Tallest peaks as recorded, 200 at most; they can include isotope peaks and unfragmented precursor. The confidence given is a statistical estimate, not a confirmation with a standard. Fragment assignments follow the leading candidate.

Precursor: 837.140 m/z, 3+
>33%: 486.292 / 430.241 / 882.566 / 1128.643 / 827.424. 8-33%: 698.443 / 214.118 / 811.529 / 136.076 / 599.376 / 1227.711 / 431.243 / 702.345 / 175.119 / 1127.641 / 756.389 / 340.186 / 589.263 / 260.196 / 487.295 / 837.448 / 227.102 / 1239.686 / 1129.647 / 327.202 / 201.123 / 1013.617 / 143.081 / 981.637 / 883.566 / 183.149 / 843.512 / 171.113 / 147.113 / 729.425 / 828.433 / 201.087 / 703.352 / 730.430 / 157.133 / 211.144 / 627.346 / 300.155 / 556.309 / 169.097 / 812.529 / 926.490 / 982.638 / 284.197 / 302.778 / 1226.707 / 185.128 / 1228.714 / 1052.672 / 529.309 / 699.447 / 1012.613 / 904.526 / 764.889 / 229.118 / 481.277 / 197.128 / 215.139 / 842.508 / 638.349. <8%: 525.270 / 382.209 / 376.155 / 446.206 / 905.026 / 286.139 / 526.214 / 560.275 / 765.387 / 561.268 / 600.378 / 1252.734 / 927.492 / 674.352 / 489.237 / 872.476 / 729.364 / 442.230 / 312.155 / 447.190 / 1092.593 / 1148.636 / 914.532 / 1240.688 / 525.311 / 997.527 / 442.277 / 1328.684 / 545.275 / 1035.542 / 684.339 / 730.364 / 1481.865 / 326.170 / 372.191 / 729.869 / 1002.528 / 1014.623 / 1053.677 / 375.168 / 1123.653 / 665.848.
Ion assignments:
147.113 y1 +K
260.196 y2 +L
486.292 y4 +PE
599.376 y5 +L
698.443 y6 +V
811.529 y7 +L
882.566 y8 +A
981.637 y9 +V
1052.672 y10 +A
1481.865 y15
904.526 y18^2+ +PTK
1148.636 y22^2+
143.081 b2 +AA
214.118 b3 +A
327.202 b4 +L
442.230 b5 +N(+0.98)
589.263 b6 +M(+15.99)
702.345 b7 +I
1328.684 b14
729.364 b15^2+ +Q(+0.98)
764.889 b16^2+ +A
638.349 b7-64
684.339 b7-18
561.268 a6
674.352 a7
284.197 VAL internal
300.155 ALN(+0.98) internal
340.186 LPE internal
376.155 LN(+0.98)M(+15.99) internal
447.190 ALN(+0.98)M(+15.99) internal
489.237 LN(+0.98)M(+15.99)I internal
556.309 PTKTGA internal
487.295 y4 isotope
600.378 y5 isotope
699.447 y6 isotope
703.352 b7 isotope
729.869 b15^2+ isotope
765.387 b16^2+ isotope
812.529 y7 isotope
883.566 y8 isotope
905.026 y18^2+ isotope
982.638 y9 isotope
1053.677 y10 isotope
Rank 1: AAALN(+0.98)M(+15.99)IPTKTGAAQ(+0.98)AVALVLPELK (confidence 99%)
Modified residues: deamidation on N5, oxidation on M6 and deamidation on Q15
Theoretical neutral mass: 2508.3873 Da
Intensity explained: 45%
Bond coverage: 17 of 24
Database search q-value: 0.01
Order not fixed by the main ion series: P8-K10, T11-A14, P22-E23

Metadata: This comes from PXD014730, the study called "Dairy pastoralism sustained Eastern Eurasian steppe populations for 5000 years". Sample conditions: organism: Homo sapiens (ancient); material: dental calculus; extract: demineralized, SP3 protein extraction. Proteolysis was carried out with trypsin. Mass spectrometer used: Q Exactive.